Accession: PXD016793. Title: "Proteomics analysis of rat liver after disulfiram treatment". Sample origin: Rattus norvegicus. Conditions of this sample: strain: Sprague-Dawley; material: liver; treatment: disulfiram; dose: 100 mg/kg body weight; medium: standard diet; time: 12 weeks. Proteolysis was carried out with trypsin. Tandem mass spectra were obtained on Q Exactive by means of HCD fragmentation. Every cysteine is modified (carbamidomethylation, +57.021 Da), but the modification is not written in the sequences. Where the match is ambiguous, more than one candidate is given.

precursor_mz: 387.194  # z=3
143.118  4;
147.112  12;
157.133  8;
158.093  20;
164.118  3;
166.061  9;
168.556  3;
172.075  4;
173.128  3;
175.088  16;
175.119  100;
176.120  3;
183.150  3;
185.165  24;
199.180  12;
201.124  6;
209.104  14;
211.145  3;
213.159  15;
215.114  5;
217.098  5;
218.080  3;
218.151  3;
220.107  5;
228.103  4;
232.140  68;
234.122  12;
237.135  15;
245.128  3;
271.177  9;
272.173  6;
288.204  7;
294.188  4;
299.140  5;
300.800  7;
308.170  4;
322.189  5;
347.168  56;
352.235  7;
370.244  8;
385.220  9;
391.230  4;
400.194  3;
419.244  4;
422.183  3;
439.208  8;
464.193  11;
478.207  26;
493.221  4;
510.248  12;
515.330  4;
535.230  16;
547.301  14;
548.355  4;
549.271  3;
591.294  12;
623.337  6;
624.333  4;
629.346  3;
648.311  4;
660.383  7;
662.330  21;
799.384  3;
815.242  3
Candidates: {"NFVHALMDGR": 0.99}
Formula: C50H78N16O14S
Monoisotopic mass: 1158.5604 Da
Matched intensity: 53%
Bonds covered: 7 of 9
Protein match: Thymidine phosphorylase (Tymp, Q5FVR2)
Precursor neutral mass: 1158.560 Da
Residues the ladder does not order: N1-V3
Peak labels:
  175.119 y1
  232.140 y2
  347.168 y3
  478.207 y4
  591.294 y5
  662.330 y6
  799.384 y7
  400.194 y7++
  158.093 y1-NH3
  215.114 y2-NH3
  234.122 a2
  209.104 HA internal
  237.135 VH internal
  308.170 VHA internal
  322.189 HAL internal